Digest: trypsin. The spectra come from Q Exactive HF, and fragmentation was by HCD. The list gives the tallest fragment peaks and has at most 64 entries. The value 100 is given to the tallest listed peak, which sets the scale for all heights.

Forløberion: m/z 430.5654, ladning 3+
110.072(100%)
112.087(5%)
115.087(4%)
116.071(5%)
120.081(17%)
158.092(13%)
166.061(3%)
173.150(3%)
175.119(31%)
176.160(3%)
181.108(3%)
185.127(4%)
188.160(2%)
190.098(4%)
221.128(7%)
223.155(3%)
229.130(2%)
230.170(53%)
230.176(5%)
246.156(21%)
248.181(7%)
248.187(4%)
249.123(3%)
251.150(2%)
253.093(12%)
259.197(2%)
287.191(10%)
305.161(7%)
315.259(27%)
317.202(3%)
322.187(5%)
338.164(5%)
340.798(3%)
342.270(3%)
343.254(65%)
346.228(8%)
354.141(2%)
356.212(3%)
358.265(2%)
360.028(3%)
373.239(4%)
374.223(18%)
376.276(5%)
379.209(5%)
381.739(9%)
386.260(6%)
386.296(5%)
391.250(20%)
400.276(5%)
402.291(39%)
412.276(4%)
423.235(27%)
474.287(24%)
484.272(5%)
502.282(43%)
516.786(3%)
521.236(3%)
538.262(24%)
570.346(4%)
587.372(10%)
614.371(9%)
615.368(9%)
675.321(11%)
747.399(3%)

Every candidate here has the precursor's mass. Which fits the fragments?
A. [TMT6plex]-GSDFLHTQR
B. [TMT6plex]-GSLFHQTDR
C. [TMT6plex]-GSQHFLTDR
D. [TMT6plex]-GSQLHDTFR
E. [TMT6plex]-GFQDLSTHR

The answer is [TMT6plex]-GSQLHDTFR, option D.

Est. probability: 0.99
Matched peaks: 175.119: y1, 322.187: y2, 423.235: y3, 538.262: y4, 675.321: y5, 338.164: y5^2+, 287.191: b1, 374.223: b2, 502.282: b3, 615.368: b4, 158.092: y1-NH3, 305.161: y2-NH3, 521.236: y4-NH3, 356.212: b2-H2O, 484.272: b3-H2O, 259.197: a1, 346.228: a2, 474.287: a3, 587.372: a4, 221.128: internal TF-CO, 223.155: internal LH-CO, 249.123: internal TF, 251.150: internal LH, 253.093: internal HD, 354.141: internal HDT, 379.209: internal QLH, 110.072: Imm-H, 112.087: Imm-R-NH3, 120.081: Imm-F, 230.170: cleaved tag